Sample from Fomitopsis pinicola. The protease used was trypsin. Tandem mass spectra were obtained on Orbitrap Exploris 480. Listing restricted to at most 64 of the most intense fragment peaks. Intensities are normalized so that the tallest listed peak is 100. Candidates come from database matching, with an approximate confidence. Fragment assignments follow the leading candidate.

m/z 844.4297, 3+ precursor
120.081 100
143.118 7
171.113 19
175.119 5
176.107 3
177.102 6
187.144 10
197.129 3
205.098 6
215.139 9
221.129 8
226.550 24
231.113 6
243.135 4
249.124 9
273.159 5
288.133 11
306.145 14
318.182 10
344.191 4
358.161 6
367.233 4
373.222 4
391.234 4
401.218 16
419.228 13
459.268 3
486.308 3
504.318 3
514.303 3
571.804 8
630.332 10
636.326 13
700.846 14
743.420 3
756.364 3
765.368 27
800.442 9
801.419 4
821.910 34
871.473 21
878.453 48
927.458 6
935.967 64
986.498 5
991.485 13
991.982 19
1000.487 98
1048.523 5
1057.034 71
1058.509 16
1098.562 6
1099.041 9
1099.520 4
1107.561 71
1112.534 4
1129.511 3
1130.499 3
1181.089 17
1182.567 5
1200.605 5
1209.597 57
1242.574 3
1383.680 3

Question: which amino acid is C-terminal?
Arginine, written R.

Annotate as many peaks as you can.
- 175.119: y1
- 459.268: y5
- 630.332: y7
- 743.420: y8
- 800.442: y9
- 871.473: y10
- 986.498: y11
- 571.804: y12²⁺
- 636.326: y13²⁺
- 700.846: y14²⁺
- 765.368: y15²⁺
- 821.910: y16²⁺
- 878.453: y17²⁺
- 935.967: y18²⁺
- 1000.487: y19²⁺
- 1057.034: y20²⁺
- 1107.561: y21²⁺
- 1181.089: y22²⁺
- 1209.597: y23²⁺
- 171.113: b2
- 318.182: b3
- 419.228: b4
- 756.364: y15-H2O²⁺
- 927.458: y18-NH3²⁺
- 991.485: y19-H2O²⁺
- 991.982: y19-NH3²⁺
- 1048.523: y20-NH3²⁺
- 1099.041: y21-NH3²⁺
- 401.218: b4-H2O
- 514.303: b5-H2O
- 143.118: a2
- 391.234: a4
- 177.102: internal GF-CO
- 187.144: internal TL-CO
- 197.129: internal TL-H2O
- 205.098: internal GF
- 215.139: internal TL
- 221.129: internal FT-CO
- 231.113: internal FT-H2O
- 243.135: internal LE
- 249.124: internal FT
- 288.133: internal GFT-H2O
- 306.145: internal GFT
- 358.161: internal LED
- 120.081: Imm-F

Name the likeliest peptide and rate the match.
IGFTLEDLLEEERDAGLGNGGLGR [99%]

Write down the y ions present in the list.
y1, y5, y7, y8, y9, y10, y11, y12, y13, y14, y15, y16, y17, y18, y19, y20, y21, y22 and y23.

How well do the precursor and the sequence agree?
Calc. m/z 844.4294, error +0.4 ppm.

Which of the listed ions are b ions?
b2, b3 and b4.